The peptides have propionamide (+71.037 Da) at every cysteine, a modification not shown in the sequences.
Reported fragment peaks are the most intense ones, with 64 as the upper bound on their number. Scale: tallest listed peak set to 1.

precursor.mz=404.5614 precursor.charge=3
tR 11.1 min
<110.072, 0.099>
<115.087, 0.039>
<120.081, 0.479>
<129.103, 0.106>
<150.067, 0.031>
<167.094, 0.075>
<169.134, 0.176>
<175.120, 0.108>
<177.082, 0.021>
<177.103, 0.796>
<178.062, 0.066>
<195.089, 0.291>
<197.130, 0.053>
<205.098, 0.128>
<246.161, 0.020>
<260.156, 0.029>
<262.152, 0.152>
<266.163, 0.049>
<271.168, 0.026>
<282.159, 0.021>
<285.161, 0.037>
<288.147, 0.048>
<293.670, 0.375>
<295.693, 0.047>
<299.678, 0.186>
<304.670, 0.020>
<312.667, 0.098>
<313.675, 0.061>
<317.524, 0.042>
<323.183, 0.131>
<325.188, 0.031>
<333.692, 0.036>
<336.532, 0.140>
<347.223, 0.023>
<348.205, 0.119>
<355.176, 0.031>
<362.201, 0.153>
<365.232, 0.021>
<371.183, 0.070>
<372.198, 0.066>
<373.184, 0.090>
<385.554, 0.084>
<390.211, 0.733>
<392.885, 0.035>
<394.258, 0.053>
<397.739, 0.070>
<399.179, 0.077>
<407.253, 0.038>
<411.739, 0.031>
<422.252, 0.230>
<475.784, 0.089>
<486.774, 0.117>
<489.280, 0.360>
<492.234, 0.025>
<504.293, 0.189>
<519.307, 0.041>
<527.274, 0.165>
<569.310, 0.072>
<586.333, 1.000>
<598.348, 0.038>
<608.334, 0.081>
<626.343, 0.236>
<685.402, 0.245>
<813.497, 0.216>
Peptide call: GFGHKVPVQSR, confident
Modifications: none
Formula: C54H86N18O14
Calculated mass: 1210.6571 Da
Precursor error: +4.4 ppm
Intensity explained: 85%
Cleavages seen: 10 of 10
From protein: Thiosulfate reductase / polysulfide reductase chain A (SAMN02745219_00144, A0A1M6AHT1)
Neutral mass: 1210.662 Da
Peptide ends: one end was not made by the enzyme
Fragment annotation: 110.07 [imm(H)] | 120.08 [imm(F)] | 167.09 [internal GH-CO] | 169.13 [internal VP-CO] | 175.12 [y1] | 177.10 [a2] | 195.09 [internal GH] | 197.13 [internal VP] | 205.10 [b2] | 262.15 [y2] | 266.16 [internal HK] | 293.67 [y5²⁺] | 304.67 [b6-H2O²⁺] | 313.68 [b6²⁺] | 317.52 [y8³⁺] | 323.18 [internal GHK] | 325.19 [internal PVQ] | 336.53 [y9³⁺] | 362.20 [b7²⁺] | 365.23 [internal HKV] | 371.18 [a4] | 372.20 [y3-H2O] | 373.18 [y3-NH3] | 385.55 [y10³⁺] | 390.21 [y3] | 399.18 [b4] | 407.25 [y7²⁺] | 411.74 [b8²⁺] | 422.25 [internal GHKV] | 475.78 [y8²⁺] | 489.28 [y4] | 504.29 [y9²⁺] | 527.27 [b5] | 569.31 [y5-NH3] | 586.33 [y5] | 598.35 [a6] | 608.33 [b6-H2O] | 626.34 [b6] | 685.40 [y6] | 813.50 [y7]

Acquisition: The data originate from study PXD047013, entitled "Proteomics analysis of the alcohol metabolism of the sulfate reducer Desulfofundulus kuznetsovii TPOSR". In terms of species, the sample is from Desulfofundulus sp. TPOSR. Sample details: strain: TPOSR (DSM 110707); genome: GCF_011393055.1; material: cells; treatment: lactate (20 mM) as electron donor; time: mid-exponential phase. Digestion: trypsin. Setup: Orbitrap Exploris 480, HCD.